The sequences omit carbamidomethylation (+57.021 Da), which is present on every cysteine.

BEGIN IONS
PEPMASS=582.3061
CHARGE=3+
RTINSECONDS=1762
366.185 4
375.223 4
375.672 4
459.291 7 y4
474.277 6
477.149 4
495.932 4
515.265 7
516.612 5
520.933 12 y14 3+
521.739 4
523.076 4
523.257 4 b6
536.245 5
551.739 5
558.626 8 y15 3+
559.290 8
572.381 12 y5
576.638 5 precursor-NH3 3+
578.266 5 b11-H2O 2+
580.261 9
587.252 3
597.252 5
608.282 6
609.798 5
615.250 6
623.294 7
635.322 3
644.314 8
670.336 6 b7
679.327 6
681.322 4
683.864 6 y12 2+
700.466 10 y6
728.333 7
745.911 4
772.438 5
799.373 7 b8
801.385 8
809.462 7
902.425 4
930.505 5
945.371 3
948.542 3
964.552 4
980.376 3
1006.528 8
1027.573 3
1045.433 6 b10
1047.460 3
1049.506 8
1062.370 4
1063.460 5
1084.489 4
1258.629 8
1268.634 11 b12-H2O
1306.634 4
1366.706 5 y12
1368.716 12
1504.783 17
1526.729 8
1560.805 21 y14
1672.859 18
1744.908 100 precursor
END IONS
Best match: ALGHSGFEMDKLIAQK (prob. 0.99)
Theoretical neutral mass: 1743.8978 Da
Intensity explained: 44%
Cleavages seen: 9 of 15
Protein: 5'-nucleotidase (NT5E, P21589)
Location: 217-232
Peptide ends: one end was not made by the enzyme

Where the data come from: Taxonomy: Homo sapiens. The peptides come from proteins digested with trypsin. The instrument was maXis.